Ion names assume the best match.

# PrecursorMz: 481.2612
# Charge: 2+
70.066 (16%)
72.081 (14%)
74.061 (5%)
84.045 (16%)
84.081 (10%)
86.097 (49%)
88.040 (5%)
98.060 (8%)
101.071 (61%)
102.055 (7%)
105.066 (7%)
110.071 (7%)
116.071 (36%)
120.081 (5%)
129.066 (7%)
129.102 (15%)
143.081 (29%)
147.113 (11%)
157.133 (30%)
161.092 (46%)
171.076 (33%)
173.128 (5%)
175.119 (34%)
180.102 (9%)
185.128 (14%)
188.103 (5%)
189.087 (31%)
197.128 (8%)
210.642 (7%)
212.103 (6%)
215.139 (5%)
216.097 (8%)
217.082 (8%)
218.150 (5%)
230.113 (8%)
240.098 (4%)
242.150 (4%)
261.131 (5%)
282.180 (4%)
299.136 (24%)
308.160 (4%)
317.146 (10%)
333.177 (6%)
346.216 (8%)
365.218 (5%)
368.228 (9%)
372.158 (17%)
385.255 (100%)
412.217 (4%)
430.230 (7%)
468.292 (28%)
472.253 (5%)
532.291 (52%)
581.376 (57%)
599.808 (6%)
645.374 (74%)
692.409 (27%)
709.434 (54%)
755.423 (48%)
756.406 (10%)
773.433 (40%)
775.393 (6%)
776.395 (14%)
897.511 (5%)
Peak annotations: 175.119 -> y(1) +R | 385.255 -> y(3) +PL | 532.291 -> y(4) +M[Oxidation] | 645.374 -> y(5) +L | 773.433 -> y(6) +Q | 189.087 -> b(2) +ST | 317.146 -> b(3) +Q | 430.230 -> b(4) +L | 368.228 -> y(3)-NH3 | 468.292 -> y(4)-CH4SO | 581.376 -> y(5)-CH4SO | 709.434 -> y(6)-CH4SO | 756.406 -> y(6)-NH3 | 171.076 -> b(2)-H2O | 299.136 -> b(3)-H2O | 412.217 -> b(4)-H2O | 161.092 -> a(2) | 472.253 -> p-H2O++ | 212.103 -> internal-TQ-H2O | 230.113 -> internal-TQ | 242.150 -> internal-QL | 70.066 -> P immonium | 74.061 -> T immonium | 84.045 -> Q-NH3 immonium | 86.097 -> L/I immonium | 101.071 -> Q immonium
Possible identities:
- STQLM[Oxidation]PLR 99%
Modified residues: oxidation on M5
Elemental formula: C40H72N12O13S
Monoisotopic mass: 960.5063 Da
Error: +1.7 ppm
Intensity explained: 65%
Bonds covered: 5 of 7
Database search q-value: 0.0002
Protein: Large ribosomal subunit protein uL10 (rpl10p, A0A2K5AST1)
Residues: 42-49
Species: Candidatus Nitrosocaldus
Measured neutral mass: 960.508 Da

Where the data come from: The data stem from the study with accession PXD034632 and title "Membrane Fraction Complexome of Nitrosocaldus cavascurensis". The sample under study is from Candidatus Nitrosocaldus cavascurensis. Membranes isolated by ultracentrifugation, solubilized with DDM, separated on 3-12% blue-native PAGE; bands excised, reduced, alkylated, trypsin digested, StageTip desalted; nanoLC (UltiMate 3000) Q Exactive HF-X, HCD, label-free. The sample: material: cell membrane fraction; medium: freshwater medium with 1 mM ammonium chloride and 1 mM pyruvate; setting: bioreactor batch culture at 68 °C, pH 7.0; extract: n-dodecyl-beta-D-maltoside solubilized membrane proteins, blue-native PAGE gel bands. The peptides come from proteins digested with trypsin. Processing: isotope clusters collapsed and converted to charge 1; other peaks left as measured.